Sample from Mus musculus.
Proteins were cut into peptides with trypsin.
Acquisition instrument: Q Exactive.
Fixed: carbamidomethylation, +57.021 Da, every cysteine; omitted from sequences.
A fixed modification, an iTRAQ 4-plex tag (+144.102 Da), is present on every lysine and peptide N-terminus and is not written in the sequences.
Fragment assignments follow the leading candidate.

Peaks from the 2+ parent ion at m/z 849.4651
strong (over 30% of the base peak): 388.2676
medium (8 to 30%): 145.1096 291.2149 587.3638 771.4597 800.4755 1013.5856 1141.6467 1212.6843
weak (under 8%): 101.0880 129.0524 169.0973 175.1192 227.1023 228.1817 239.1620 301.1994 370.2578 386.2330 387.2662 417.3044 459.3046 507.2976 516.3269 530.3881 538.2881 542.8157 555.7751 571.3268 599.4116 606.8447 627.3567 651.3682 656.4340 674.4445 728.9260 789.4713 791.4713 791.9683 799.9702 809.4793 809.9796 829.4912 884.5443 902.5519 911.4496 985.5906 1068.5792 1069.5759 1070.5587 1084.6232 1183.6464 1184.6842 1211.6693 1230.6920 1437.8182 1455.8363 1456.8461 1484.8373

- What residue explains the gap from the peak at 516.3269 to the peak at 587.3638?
  Between the peaks lies a gap of 71.0369, matching alanine (A), for which the residue mass is 71.0371.

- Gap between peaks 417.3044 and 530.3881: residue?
  For a gap of 113.0837, the match is leucine or isoleucine (L/I), with residue mass 113.0841.

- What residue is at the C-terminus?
  That is lysine (K).

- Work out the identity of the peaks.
  y_1+ +K 291.2149 | y_2+ +P 388.2676 | y_3+ +A 459.3046 | y_4+ +G 516.3269 | y_5+ +A 587.3638 | y_7+ +LE 829.4912 | b_1+ +K 417.3044 | b_2+ +L 530.3881 | y_2-H2O+ 370.2578 | y_10-H3PO4+ 1070.5587 | y_11-H3PO4+ 1183.6464 | b_3-H3PO4+ 599.4116 | b_4-H3PO4+ 656.4340 | b_5-H3PO4+ 771.4597 | b_6-H3PO4+ 884.5443 | b_7-H3PO4+ 1013.5856 | b_7-H3PO4++ 507.2976 | b_8-H3PO4+ 1084.6232 | b_8-H3PO4++ 542.8157 | b_9-H3PO4+ 1141.6467 | b_9-H3PO4++ 571.3268 | b_10-H3PO4+ 1212.6843 | b_10-H3PO4++ 606.8447 | p-H3PO4++ 800.4755 | internal AP 169.0973 | intact tag 145.1096

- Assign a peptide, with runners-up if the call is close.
  KLS[Phospho]GDLEAGAPK (prob. 0.99)

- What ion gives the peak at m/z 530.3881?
  At m/z 530.3881 the ion is b_2+, which denotes the first 2 residues (KL), charge 1+.

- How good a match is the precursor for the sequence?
  The calculated m/z equals 849.4636; accordingly, the error equals +1.8 ppm.

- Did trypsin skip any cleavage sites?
  Cleavage did not occur after K1; the total is 1.